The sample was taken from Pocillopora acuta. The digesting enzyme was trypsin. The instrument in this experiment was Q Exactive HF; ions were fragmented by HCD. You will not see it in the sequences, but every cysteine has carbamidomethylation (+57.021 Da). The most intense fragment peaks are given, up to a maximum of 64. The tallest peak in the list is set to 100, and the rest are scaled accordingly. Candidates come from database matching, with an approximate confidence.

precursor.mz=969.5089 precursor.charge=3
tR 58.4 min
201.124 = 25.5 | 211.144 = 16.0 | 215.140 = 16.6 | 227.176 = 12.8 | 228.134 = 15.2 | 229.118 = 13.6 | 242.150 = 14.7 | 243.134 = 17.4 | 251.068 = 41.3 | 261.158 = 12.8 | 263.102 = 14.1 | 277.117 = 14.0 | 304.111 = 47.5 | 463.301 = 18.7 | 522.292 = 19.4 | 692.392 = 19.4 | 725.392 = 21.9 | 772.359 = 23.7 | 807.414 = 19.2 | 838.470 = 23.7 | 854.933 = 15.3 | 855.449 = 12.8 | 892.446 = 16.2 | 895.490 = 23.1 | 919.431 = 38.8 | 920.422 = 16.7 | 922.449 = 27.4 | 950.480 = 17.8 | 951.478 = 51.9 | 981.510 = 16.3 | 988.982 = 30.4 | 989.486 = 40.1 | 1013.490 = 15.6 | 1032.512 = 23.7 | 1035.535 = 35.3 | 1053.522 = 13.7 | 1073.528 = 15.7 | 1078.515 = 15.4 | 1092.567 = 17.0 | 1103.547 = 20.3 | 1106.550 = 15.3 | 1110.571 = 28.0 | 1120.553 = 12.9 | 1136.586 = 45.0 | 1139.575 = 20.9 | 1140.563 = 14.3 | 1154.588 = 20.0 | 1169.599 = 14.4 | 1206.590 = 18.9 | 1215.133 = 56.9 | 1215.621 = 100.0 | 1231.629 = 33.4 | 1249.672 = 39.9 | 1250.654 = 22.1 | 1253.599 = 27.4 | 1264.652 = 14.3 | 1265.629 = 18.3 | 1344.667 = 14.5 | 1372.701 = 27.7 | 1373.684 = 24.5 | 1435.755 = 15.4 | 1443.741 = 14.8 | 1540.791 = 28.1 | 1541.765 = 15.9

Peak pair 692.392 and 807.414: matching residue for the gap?
Observed 115.022, residue mass 115.027, matched to aspartate (D).

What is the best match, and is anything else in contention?
HVLIFDLGGGTFDVSVLTIDDGIFEVK
How sure: 0.99

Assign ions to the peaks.
| m/z | ion |
|---|---|
| 1136.586 | y10 |
| 1249.672 | y11 |
| 1035.535 | y9 |
| 1540.791 | b15-H2O |
| 1372.701 | b13 |
| 922.449 | y8 |
| 838.470 | b7 |
| 895.490 | b8 |
| 725.392 | b6 |
| 522.292 | y4 |
| 692.392 | y6 |
| 807.414 | y7 |
| 463.301 | b4 |
| 1092.567 | b11-H2O |
| 1435.755 | y13 |
| 228.134 | int(LGG) |
| 1140.563 | y22-NH3^2+ |